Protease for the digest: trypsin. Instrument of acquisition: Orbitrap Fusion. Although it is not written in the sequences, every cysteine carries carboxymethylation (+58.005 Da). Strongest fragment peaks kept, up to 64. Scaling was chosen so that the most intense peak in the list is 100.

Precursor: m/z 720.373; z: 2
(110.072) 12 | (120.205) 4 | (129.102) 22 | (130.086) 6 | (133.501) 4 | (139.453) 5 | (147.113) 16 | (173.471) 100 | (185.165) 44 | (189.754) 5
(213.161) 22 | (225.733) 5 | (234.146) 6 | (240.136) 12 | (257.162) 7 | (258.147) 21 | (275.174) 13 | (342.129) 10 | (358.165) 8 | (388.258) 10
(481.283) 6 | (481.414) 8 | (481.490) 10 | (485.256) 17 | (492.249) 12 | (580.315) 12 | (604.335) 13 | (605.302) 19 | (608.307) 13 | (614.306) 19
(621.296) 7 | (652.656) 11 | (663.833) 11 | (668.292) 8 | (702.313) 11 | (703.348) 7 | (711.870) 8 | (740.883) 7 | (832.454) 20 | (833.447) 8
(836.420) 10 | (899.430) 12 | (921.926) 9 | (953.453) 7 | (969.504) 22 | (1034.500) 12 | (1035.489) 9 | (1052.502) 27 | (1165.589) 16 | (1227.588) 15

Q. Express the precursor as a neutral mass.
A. With 1.00728 as the proton mass, (m/z − 1.00728) × 2 = 1438.731 Da.

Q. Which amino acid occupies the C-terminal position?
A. Lysine, written K.

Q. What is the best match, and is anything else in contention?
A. LVEEHLDSEIQK [99%]

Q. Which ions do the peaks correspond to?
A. 185.165 [a2], 1052.502 [b9], 129.102 [y1-H2O], 969.504 [y8], 213.161 [b2], 258.147 [y2-NH3], 832.454 [y7], 614.306 [y10++], 605.302 [y10-H2O++], 485.256 [y8++], 1165.589 [b10], 147.113 [y1], 1227.588 [y10], 604.335 [y5], 275.174 [y2], 608.307 [b5], 1034.500 [b9-H2O], 110.072 [imm H], 580.315 [a5], 663.833 [y11++], 388.258 [y3], 836.420 [b7], 711.870 [precursor-NH3++], 358.165 [internal VEE], 257.162 [y2-H2O], 130.086 [y1-NH3]

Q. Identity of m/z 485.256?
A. m/z 485.256 is labelled y8++, which refers to the last 8 residues (HLDSEIQK), charge 2+.

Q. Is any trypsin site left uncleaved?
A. There are none.

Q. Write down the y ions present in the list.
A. y1, y2, y3, y5, y7, y8, y10 and y11.